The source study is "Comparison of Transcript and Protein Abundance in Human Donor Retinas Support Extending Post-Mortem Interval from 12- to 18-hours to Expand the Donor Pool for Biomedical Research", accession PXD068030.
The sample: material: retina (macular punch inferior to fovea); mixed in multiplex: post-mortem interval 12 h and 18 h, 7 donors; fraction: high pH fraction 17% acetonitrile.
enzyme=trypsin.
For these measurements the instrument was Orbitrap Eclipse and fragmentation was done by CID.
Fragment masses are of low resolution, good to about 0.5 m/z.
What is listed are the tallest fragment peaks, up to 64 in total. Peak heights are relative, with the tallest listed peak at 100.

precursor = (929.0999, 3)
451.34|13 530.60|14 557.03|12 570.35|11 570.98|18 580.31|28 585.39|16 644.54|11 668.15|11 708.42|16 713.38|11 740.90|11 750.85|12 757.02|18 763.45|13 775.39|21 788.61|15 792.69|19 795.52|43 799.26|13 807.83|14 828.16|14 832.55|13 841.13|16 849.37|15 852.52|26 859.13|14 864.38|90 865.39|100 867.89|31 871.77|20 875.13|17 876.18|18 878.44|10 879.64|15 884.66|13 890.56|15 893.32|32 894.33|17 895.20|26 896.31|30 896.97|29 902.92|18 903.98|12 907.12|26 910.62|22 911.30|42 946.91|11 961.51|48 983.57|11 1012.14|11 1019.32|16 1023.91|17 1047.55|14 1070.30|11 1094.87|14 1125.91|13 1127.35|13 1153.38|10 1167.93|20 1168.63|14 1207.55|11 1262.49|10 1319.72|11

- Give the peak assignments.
  451.34 (y1), 580.31 (y2), 708.42 (y3), 795.52 (y4), 852.52 (y5), 884.66 (y13^2), 864.38 (b5), 1262.49 (b9), 902.92 (b14^2), 961.51 (b6 or y15^2)

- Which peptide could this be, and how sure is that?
  [+304.2071]-EDEGEPGDEGQLEDEGSQEK[+304.2071]
Match confidence: secure